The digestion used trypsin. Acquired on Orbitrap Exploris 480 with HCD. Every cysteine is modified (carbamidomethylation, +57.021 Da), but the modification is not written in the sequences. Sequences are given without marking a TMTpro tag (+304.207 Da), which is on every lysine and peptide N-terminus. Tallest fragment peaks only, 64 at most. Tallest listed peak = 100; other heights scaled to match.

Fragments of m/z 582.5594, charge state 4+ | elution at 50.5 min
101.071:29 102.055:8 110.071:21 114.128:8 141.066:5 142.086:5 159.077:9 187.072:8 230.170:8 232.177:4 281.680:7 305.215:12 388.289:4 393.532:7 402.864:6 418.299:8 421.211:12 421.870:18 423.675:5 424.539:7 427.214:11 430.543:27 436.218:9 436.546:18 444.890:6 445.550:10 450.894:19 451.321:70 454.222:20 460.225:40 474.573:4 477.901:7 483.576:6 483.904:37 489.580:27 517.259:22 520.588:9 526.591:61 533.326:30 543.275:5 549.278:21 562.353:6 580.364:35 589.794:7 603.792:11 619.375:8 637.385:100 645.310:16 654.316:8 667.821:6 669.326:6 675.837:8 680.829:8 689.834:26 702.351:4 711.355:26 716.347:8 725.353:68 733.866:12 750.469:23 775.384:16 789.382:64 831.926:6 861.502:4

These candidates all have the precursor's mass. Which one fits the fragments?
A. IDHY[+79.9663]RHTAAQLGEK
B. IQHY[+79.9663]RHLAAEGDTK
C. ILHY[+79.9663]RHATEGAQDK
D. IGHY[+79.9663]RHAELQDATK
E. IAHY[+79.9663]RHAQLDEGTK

Option A. Number of matched b and y ions: 16 for A, 2 for B, 2 for C, 2 for D and 2 for E.

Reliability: 99%
Annotation:
mz,ion
101.07,imm. Q
102.06,imm. E
110.07,imm. H
159.08,int GE-CO
187.07,int GE
281.68,y2-H2O(2+)
305.22,cleaved tag
402.86,b6(3+)
418.30,b1
436.55,b7(3+)
451.32,y1
460.23,b8(3+)
483.90,b9(3+)
526.59,b10(3+)
533.33,b2
562.35,y2-H2O
580.36,y2
603.79,b6(2+)
619.38,y3-H2O
637.39,y3
645.31,b7-H2O(2+)
654.32,b7(2+)
680.83,b8-H2O(2+)
689.83,b8(2+)
716.35,b9-H2O(2+)
725.35,b9(2+)
750.47,y4
789.38,b10(2+)
861.50,y5-NH3